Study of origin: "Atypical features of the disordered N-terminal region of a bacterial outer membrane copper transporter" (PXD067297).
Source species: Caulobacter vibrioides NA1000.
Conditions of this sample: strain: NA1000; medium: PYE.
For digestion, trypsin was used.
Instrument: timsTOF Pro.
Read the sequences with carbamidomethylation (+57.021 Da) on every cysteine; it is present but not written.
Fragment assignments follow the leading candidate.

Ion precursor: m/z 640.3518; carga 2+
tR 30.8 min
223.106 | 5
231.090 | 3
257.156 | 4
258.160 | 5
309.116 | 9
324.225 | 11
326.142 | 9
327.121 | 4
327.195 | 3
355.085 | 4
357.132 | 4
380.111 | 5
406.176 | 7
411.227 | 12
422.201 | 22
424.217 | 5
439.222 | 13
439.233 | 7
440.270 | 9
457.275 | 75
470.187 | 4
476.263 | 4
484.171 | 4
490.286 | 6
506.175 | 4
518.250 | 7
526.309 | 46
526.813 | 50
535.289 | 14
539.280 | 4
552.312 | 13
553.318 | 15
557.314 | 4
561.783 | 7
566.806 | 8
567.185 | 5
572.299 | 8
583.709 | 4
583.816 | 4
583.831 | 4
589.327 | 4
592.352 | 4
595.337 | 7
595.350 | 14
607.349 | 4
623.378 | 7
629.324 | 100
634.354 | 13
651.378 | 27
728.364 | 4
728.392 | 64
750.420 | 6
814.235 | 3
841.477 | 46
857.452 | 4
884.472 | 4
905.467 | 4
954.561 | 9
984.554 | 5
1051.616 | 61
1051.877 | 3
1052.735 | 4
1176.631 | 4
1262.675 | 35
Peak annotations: 629.324 = y7, 457.275 = y5, 728.392 = y8, 1051.616 = y11, 526.813 = y11^2 13C, 526.309 = y11^2, 841.477 = y9, 651.378 = b6, 422.201 = b4-NH3, 535.289 = b5-NH3, 634.354 = b6-NH3, 552.312 = b5, 324.225 = internal PLL, 954.561 = y10, 326.142 = b3, 309.116 = b3-NH3, 572.299 = y6, 439.233 = b4
Peptide: NNPLLVGDPGVGK
Confidence in the match: very strong, 99%
Formula: C56H94N16O18 | Precursor error: -3.2 ppm | Matched intensity: 67% | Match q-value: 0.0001 | Organism: Caulobacter vibrioides | Measured neutral mass: 1278.689 Da